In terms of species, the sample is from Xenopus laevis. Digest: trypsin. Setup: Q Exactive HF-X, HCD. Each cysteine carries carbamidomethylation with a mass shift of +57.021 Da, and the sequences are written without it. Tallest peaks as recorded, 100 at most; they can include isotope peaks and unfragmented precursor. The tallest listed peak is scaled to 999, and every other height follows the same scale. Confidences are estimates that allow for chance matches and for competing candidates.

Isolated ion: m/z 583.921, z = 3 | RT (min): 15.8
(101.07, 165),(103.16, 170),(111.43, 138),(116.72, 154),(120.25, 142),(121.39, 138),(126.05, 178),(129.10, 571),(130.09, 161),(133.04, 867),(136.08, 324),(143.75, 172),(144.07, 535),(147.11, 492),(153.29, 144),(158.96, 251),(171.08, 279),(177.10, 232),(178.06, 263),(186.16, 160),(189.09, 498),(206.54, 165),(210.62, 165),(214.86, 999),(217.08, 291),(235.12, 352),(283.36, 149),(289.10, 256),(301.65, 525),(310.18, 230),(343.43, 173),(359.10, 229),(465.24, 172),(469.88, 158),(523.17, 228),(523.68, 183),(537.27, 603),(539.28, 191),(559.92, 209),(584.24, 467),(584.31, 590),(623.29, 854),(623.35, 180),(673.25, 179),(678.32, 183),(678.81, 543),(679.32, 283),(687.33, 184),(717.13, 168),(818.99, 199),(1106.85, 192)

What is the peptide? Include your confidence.
DTCQGDSGGPHVTQYK
Posterior probability: 0.99

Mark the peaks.
101.07: imm. Q, 129.10: y1-H2O, 130.09: y1-NH3, 133.04: imm. C(cam), 136.08: imm. Y, 147.11: y1, 189.09: a2, 217.08: b2, 310.18: y2, 359.10: b3-H2O, 465.24: y8(2+), 537.27: y10(2+), 539.28: y4, 623.29: y12(2+), 678.32: y13-H2O(2+), 678.81: y13-NH3(2+), 679.32: y13-NH3(2+) M+1, 687.33: y13(2+)

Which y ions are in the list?
y1, y2, y4, y8, y10, y12 and y13.